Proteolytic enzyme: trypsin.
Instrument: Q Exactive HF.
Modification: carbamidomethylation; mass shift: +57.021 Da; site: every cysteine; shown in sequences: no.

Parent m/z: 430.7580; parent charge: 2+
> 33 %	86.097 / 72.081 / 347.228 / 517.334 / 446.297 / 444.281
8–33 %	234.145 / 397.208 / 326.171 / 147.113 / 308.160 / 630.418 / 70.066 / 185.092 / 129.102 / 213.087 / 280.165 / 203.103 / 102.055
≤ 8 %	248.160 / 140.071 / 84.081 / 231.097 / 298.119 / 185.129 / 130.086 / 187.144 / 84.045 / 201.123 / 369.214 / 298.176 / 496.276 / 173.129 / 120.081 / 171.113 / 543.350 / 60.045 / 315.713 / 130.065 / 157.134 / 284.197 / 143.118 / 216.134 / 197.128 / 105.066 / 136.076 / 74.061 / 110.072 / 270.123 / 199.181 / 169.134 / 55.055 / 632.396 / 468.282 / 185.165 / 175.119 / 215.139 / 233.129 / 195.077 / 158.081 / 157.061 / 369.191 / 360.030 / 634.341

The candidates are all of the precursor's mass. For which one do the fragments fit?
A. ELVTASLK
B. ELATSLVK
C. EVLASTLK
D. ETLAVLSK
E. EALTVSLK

The answer is D, ETLAVLSK.

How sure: near certain, 99%
Peak annotations: 147.113 is y1; 234.145 is y2; 347.228 is y3; 446.297 is y4; 517.334 is y5; 630.418 is y6; 315.713 is y6^2+; 231.097 is b2; 129.102 is y1-H2O; 130.086 is y1-NH3; 216.134 is y2-H2O; 215.139 is y4-NH3^2+; 213.087 is b2-H2O; 326.171 is b3-H2O; 397.208 is b4-H2O; 496.276 is b5-H2O; 102.055 is a1; 203.103 is a2; 143.118 is internal-AV-CO; 157.134 is internal-LA-CO; 171.113 is internal-AV; 173.129 is internal-LS-CO; 185.129 is internal-LA; 201.123 is internal-LS; 284.197 is internal-LAV; 60.045 is imm(S); 72.081 is imm(V); 74.061 is imm(T); 84.045 is imm(E-H2O); 84.081 is imm(K-NH3); 86.097 is imm(L/I)